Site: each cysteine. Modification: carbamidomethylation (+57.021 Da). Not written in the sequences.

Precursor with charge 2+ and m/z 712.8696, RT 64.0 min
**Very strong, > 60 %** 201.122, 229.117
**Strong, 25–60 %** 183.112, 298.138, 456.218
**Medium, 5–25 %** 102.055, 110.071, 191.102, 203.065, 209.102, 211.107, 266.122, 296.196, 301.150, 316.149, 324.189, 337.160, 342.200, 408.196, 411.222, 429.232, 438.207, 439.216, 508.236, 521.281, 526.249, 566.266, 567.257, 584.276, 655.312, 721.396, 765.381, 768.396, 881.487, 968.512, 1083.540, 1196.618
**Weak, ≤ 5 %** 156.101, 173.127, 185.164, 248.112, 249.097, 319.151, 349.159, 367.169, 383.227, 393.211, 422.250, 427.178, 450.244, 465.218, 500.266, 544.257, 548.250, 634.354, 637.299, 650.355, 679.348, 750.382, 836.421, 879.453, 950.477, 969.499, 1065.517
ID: EVIDSLLAQHAGTA
Probability correct: 99%
Not ruled out: none
PTMs: none | Error: -4.3 ppm | Share of listed intensity explained: 77% | Species: Nitrospira moscoviensis | Measured neutral mass: 1423.725 Da
Ion assignments:
| m/z | ion |
|---|---|
| 201.122 | a2 |
| 229.117 | b2 |
| 456.218 | y5 |
| 298.138 | int IDS-H2O |
| 655.312 | y7 |
| 316.149 | int IDS |
| 768.396 | y8 |
| 337.160 | int AQH |
| 209.102 | int HA |
| 211.107 | b2-H2O |
| 110.071 | imm(H) |
| 566.266 | y6-H2O |
| 526.249 | b5-H2O |
| 408.196 | int AQHA |
| 1083.540 | y11 |
| 324.189 | b3-H2O |
| 438.207 | y5-H2O |
| 429.232 | int IDSL |
| 584.276 | y6 |
| 968.512 | y10 |
| 203.065 | int DS |
| 439.216 | b4-H2O |
| 266.122 | int QH |
| 1196.618 | y12 |
| 102.055 | a1 |
| 301.150 | y4-H2O |
| 191.102 | y2 |
| 881.487 | y9 |
| 342.200 | b3 |
| 450.244 | int LAQH |
| 750.382 | y8-H2O |
| 637.299 | y7-H2O |
| 367.169 | int HAGT |
| 1065.517 | y11-H2O |
| 319.151 | y7-H2O^2 |
| 544.257 | b5 |

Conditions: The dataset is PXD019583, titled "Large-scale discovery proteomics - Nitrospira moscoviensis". This one is from Nitrospira moscoviensis. Conditions of this sample: run type: fraction series; strain: M-1; genome: NZ_CP011801.1; material: cells; medium: NOB mineral salts medium with nitrite; setting: membrane bioreactor, steady state; extract: soluble protein fraction, high pH reversed-phase fractionated; fraction: high pH fraction 3. Peptides were produced with trypsin as the protease. Mass spectrometer used: Q Exactive.